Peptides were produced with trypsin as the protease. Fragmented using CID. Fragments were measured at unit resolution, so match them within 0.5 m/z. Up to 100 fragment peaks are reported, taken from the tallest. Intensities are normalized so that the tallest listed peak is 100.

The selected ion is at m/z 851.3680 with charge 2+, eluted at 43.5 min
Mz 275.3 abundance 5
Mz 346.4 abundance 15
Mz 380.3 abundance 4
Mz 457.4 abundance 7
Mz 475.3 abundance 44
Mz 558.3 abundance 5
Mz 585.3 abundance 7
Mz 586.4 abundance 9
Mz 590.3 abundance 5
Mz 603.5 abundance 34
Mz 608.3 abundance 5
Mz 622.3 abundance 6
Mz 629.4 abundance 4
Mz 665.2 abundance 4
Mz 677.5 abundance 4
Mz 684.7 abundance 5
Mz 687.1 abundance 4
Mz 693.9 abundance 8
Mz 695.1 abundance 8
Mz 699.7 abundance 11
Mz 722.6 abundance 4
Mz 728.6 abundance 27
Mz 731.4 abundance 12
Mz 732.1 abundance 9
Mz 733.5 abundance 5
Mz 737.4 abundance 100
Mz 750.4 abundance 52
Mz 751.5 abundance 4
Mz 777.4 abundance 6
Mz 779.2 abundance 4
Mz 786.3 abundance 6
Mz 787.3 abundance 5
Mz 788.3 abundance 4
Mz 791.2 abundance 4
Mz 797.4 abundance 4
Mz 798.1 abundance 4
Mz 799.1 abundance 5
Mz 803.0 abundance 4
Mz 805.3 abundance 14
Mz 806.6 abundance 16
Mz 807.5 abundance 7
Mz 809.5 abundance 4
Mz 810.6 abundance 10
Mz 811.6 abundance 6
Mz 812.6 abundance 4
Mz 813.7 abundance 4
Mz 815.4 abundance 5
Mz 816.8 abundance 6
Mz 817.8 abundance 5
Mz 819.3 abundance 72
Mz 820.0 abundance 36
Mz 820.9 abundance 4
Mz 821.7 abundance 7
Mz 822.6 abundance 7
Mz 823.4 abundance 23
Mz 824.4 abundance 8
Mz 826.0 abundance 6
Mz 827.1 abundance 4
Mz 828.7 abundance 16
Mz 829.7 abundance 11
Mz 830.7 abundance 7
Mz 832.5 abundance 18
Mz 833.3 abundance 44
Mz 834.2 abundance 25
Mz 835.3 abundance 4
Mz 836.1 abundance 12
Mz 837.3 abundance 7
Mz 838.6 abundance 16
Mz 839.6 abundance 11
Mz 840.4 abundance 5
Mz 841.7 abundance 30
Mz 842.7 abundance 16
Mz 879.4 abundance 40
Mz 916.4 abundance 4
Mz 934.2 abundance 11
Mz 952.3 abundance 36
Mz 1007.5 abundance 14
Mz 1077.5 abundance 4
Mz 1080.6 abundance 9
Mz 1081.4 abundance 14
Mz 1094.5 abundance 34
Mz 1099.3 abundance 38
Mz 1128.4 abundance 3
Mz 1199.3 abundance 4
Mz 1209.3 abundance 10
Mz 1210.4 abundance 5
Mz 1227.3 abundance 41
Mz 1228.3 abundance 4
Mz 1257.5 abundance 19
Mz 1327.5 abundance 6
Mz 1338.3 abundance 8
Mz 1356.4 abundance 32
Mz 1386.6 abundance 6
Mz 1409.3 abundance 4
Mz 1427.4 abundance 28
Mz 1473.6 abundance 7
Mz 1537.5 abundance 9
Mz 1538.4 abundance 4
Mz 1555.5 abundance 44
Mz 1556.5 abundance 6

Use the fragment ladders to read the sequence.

Neutral precursor mass: 1700.721 Da, from m/z 851.3680 at charge 2+.

y series, C-terminal end first, starting from the mass of water plus a proton (19.018):
y2 275.3: +256.3 = maybe K/Q + K/Q
y3 346.4: +71.1 = A
y4 475.3: +128.9 = E
y5 603.5: +128.2 = K/Q
y6 750.4: +146.9 = F
y7 879.4: +129.0 = E
y8 1007.5: +128.1 = K/Q
y9 1094.5: +87.0 = S
y10 1257.5: +163.0 = maybe Y
y11 1386.6: +129.1 = E
y12 1473.6: +87.0 = S
From the last y ion to the whole peptide (MH+): 228.1 = a gap that fits D + L/I, or E + V, or M + P, or N + N (order open)

b ions, from the N-terminus, starting at a proton (1.007):
b? 608.3: +607.3 = a gap, left open
b? 695.1: +86.8 = S
b? 823.4: +128.3 = K/Q
b? 952.3: +128.9 = E
b? 1099.3: +147.0 = F
b? 1227.3: +128.0 = K/Q
b? 1356.4: +129.1 = E
b? 1427.4: +71.0 = A
b? 1555.5: +128.1 = K/Q
MH+ minus water minus the last b ion: 128.2 = K/Q

Together the steps give {228.1}SE{163.0}S(K/Q)EF(K/Q)EA(K/Q)(K/Q), with each open stretch written as its mass.

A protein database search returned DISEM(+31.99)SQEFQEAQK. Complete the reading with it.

228.1: DI, 228.111 by calculation
163.0: M(+31.99), 163.030 by calculation
Calculated mass 1700.720 Da; observed 1700.721 Da.

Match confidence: 90%
Peak annotations: 275.3 y2; 346.4 y3; 475.3 y4; 603.5 y5; 750.4 y6; 879.4 y7; 1007.5 y8; 1094.5 y9; 1257.5 y10; 629.4 y10++; 1386.6 y11; 693.9 y11++; 1473.6 y12; 737.4 y12++; 608.3 b5; 695.1 b6; 823.4 b7; 952.3 b8; 1099.3 b9; 1227.3 b10; 1356.4 b11; 1427.4 b12; 1555.5 b13; 585.3 y5-H2O; 586.4 y5-NH3; 590.3 b5-H2O; 805.3 b7-H2O; 934.2 b8-H2O; 1081.4 b9-H2O; 1209.3 b10-H2O; 1338.3 b11-H2O; 1537.5 b13-H2O; 751.5 y6 iso1; 824.4 b7 iso1; 1228.3 b10 iso1; 1556.5 b13 iso1